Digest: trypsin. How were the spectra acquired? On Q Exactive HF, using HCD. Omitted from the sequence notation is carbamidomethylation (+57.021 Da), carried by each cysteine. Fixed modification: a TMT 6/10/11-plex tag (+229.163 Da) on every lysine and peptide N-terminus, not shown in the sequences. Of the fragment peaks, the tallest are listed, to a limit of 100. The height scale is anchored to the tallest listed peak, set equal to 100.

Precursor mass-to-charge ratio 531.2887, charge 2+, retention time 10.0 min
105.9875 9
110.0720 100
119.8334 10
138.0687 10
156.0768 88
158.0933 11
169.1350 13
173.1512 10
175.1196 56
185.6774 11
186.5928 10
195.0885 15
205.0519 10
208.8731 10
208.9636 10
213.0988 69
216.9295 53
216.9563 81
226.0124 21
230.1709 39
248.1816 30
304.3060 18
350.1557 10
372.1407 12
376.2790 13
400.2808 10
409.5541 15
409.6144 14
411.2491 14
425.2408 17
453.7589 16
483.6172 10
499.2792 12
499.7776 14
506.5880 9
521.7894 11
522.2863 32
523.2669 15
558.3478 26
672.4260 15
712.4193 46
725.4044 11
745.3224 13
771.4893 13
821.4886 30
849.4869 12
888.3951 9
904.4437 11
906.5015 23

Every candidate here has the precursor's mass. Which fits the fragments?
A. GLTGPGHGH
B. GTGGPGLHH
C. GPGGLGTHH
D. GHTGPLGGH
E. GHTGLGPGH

Answer: A

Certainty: 0.95
Identified fragments: 110.07: Imm-H, 156.08: y1, 195.09: y2-H2O, 213.10: y2, 230.17: whole tag, 350.16: y3, 400.28: b2, 425.24: b7^2+, 453.76: b8^2+, 522.29: parent-H2O^2+, 558.35: b4, 712.42: b6, 821.49: a7, 849.49: b7, 906.50: b8